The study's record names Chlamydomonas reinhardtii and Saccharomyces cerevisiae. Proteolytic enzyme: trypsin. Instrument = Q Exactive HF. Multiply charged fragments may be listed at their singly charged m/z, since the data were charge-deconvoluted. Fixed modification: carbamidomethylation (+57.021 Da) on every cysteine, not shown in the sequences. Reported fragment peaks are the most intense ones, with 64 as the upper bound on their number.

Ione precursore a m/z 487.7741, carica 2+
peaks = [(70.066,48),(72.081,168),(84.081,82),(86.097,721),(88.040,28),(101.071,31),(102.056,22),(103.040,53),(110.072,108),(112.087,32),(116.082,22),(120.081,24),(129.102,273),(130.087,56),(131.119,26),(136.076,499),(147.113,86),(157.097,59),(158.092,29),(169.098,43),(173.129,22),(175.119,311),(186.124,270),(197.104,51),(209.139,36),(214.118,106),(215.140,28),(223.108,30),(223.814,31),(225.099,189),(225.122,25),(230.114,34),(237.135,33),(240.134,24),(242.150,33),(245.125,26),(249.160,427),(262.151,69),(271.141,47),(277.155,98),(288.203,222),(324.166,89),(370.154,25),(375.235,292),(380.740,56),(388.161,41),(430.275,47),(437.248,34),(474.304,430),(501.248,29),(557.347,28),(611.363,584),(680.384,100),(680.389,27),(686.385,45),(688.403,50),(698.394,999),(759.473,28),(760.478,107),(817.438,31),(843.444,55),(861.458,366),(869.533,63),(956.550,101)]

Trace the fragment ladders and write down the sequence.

The precursor sits at m/z 487.7741 with charge 2+, so the neutral mass is 973.534 Da.

For the y series, read from the C-terminus and start from water plus a proton (19.018):
y1 175.119: +156.101 = R
y2 262.151: +87.032 = S
y3 375.235: +113.084 = L/I
y4 474.304: +99.069 = V
y5 611.363: +137.059 = H
y6 698.394: +87.031 = S
y7 861.458: +163.064 = Y
From the end of the y ladder to the whole peptide (MH+): 113.08 = L/I

b series read N-terminus first; origin at a proton (1.007):
b2 277.155: +276.148 = maybe L/I + Y; order not shown
b4 501.248: +224.093 = maybe H + S; order not shown

Peptide matched to the spectrum: IYSHVISR, computed mass 973.535 Da. The ladders do not distinguish L from I.

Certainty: confident, 99%
Assigned peaks: 698.39 (y6), 86.10 (L/I immonium), 611.36 (y5), 136.08 (Y immonium), 474.30 (y4), 249.16 (a2), 861.46 (y7), 175.12 (y1), 375.24 (y3), 225.10 (int SH), 72.08 (V immonium), 110.07 (H immonium), 680.38 (y6-H2O), 277.16 (b2), 324.17 (int SHV), 262.15 (y2), 843.44 (y7-H2O), 197.10 (int SH-CO), 388.16 (int YSH), 209.14 (int HV-CO), 437.25 (int SHVI), 237.14 (int HV), 112.09 (R-NH3 immonium), 158.09 (y1-NH3), 501.25 (b4), 245.13 (y2-NH3), 370.15 (int YSH-H2O)